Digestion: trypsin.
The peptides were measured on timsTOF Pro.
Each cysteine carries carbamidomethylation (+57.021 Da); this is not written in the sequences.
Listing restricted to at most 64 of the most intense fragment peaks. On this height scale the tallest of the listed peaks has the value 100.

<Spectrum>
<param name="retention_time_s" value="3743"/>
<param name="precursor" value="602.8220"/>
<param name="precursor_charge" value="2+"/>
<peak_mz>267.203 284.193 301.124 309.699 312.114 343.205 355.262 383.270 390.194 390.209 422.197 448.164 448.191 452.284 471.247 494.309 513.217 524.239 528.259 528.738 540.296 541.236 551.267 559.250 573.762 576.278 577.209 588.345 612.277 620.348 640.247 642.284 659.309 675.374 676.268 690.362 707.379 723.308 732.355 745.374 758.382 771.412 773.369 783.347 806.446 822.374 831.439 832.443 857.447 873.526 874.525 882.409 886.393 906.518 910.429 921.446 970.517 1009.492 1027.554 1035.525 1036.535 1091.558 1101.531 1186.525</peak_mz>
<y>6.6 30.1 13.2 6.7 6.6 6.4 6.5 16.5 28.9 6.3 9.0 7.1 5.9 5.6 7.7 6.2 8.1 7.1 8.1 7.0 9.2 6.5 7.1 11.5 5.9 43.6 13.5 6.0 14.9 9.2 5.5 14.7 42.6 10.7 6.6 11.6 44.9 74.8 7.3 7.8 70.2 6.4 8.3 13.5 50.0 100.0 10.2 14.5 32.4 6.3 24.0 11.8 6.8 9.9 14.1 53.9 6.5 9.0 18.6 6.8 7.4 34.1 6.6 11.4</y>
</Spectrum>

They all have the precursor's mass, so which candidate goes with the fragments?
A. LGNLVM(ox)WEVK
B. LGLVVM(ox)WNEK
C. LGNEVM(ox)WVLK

LGLVVM(ox)WNEK (B). Looking at matched b and y ions, we get 1 for A, 8 for B and 1 for C.

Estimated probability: 0.99
Fragment assignments: {"822.374": "y_6", "723.308": "y_5", "758.382": "y_6-CH4SO", "921.446": "y_7", "576.278": "y_4", "659.309": "y_5-CH4SO", "1091.558": "y_9", "857.447": "y_7-CH4SO", "284.193": "b_3", "390.194": "y_3", "1027.554": "y_9-CH4SO", "383.270": "b_4", "559.250": "y_4-NH3", "448.164": "internal-M(ox)WN"}